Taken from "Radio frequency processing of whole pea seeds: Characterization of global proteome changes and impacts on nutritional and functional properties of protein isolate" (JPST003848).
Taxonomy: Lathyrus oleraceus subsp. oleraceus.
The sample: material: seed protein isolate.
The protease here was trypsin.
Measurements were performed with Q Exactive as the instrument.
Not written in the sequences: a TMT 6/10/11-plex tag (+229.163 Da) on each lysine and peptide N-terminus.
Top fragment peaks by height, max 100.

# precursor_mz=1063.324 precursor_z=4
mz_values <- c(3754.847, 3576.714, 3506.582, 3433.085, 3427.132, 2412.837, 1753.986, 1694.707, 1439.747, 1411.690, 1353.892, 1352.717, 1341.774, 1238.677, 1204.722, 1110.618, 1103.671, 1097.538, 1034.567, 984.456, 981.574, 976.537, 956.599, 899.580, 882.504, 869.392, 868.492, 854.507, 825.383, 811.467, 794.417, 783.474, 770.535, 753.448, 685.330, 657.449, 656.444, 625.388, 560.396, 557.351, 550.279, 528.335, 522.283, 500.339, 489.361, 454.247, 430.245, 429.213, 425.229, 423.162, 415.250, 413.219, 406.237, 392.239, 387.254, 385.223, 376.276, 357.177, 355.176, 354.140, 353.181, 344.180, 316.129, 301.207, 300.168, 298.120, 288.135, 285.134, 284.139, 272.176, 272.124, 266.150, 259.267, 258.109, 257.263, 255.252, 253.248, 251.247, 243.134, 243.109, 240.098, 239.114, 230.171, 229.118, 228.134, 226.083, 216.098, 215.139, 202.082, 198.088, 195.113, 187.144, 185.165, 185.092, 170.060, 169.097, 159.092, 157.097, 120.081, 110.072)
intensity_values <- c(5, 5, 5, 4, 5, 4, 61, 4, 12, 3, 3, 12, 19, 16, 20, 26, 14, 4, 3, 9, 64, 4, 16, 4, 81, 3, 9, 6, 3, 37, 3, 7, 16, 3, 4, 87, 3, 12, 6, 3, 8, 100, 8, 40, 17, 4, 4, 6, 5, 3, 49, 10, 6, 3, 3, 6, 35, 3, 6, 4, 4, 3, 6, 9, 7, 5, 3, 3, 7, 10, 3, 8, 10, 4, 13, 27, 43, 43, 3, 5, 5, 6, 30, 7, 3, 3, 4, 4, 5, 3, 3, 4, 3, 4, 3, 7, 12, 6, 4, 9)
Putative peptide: ANIPWAVEQNSTTLEWLVQSPPAFHTFGELPAIK
How sure: 99%
Bond coverage: 23 of 33
Residues whose order the peaks leave open: T12-L17, V18-S20, P21-F24
Assigned peaks: 528.335 = b3; 657.449 = y4; 882.504 = b6; 981.574 = b7; 1753.986 = y14; 415.250 = b2; 500.339 = a3; 811.467 = b5; 376.276 = y1; 230.171 = intact tag; 1110.618 = b8; 1204.722 = y9; 1341.774 = y10; 489.361 = y2; 770.535 = y5; 1238.677 = b9; 956.599 = y7; 1103.671 = y8; 1439.747 = b11; 159.092 = imm(W); 1352.717 = b10; 625.388 = b4; 413.219 = internal PPAF; 868.492 = y14-H2O++; 110.072 = imm(H); 301.207 = b1; 550.279 = internal PPAFH; 266.150 = internal PPA; 783.474 = a5; 284.139 = internal PW; 169.097 = internal PA; 229.118 = internal VE; 355.176 = internal PWA; 157.097 = internal SP-CO; 239.114 = internal HT; 560.396 = y3; 854.507 = a6; 316.129 = internal EW; 429.213 = internal LEW; 243.109 = internal QN; 298.120 = internal EW-H2O; 202.082 = internal NS; 240.098 = internal EQ-H2O; 120.081 = imm(F); 899.580 = y6; 215.139 = internal TL; 258.109 = internal EQ; 353.181 = internal SPPA; 185.092 = internal SP; 454.247 = internal PWAV; 216.098 = internal QS; 976.537 = y16-NH3++; 187.144 = internal TL-CO; 243.134 = internal LE; 198.088 = internal QS-H2O; 344.180 = internal TLE; 285.134 = internal FH; 1034.567 = y17++; 195.113 = internal PP; 288.135 = internal EW-CO; 387.254 = a2; 357.177 = internal VEQ; 228.134 = internal NI